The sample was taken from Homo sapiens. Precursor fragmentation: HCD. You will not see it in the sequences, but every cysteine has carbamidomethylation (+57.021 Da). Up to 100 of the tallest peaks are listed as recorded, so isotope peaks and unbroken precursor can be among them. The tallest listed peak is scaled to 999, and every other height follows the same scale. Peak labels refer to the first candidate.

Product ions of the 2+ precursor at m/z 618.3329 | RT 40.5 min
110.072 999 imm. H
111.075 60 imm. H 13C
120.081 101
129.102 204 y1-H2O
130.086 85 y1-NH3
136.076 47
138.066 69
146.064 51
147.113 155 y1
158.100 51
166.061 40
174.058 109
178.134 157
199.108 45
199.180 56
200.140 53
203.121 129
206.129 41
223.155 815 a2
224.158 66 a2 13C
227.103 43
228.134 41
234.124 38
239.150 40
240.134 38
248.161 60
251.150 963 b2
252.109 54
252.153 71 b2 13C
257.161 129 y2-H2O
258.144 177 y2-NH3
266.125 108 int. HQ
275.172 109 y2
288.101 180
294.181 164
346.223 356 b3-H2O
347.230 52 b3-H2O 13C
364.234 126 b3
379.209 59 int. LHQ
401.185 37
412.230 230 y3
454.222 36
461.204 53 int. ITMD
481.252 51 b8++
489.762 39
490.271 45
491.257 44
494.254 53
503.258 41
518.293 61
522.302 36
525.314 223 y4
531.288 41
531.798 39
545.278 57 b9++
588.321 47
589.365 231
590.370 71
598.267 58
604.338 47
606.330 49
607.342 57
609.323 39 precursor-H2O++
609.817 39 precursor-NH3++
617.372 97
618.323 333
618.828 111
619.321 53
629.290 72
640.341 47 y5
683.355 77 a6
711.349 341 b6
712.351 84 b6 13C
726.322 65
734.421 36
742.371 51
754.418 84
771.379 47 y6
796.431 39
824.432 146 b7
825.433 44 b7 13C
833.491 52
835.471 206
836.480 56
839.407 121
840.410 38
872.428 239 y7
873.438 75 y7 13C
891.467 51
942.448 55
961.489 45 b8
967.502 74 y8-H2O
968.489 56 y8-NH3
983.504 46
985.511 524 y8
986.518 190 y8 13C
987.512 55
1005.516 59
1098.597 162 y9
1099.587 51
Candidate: HLITMDLHQK 50%; or HIITMDLHQK 50%
Mass alone cannot separate the I and L versions.